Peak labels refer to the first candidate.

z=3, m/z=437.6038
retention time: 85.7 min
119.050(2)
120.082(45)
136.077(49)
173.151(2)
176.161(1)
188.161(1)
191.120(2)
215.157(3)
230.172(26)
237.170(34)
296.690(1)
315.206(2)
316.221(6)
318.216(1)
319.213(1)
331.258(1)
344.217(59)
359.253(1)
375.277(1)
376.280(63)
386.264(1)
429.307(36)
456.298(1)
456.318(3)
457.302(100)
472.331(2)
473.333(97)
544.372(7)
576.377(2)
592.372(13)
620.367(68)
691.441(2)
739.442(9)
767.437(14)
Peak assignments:
* 376.280 = y1
* 473.333 = y2
* 237.170 = y2++
* 544.372 = y3
* 691.441 = y4
* 344.217 = b1
* 457.302 = b2
* 620.367 = b3
* 767.437 = b4
* 359.253 = y1-NH3
* 316.221 = a1
* 429.307 = a2
* 592.372 = a3
* 739.442 = a4
* 120.082 = immonium F
* 136.077 = immonium Y
* 230.172 = intact tag
Possible peptides:
  [TMT6plex]-NIYFAPK[TMT6plex]	near certain
PTMs: a TMT 6/10/11-plex tag on the N-terminus and a TMT 6/10/11-plex tag on K7
Elemental formula: C58[13C]8H101N11[15N]2O14
Theoretical neutral mass: 1309.7800 Da
Precursor error: +7.3 ppm
Intensity explained: 96%
Backbone bonds with an ion: 6 of 6
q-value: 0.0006
Protein match: Putative cell wall binding repeat 2-containing protein (Dhaf_4483, B8FWI6)
Residues: 1066-1072
Protein's organism: Desulfitobacterium hafniense
Termini: one end was not made by the enzyme
Order not shown by the fragments: none

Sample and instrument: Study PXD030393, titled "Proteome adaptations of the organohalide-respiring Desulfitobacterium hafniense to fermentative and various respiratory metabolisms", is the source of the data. Material from Desulfitobacterium hafniense DCB-2 was analysed. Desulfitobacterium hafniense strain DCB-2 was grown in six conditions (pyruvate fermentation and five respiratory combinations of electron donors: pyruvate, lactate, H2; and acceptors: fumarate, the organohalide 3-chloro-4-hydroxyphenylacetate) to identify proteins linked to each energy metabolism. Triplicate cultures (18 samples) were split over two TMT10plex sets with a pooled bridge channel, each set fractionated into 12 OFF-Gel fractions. Enzyme: trypsin. The measurements used Orbitrap Fusion Lumos as the mass spectrometer and HCD for fragmentation.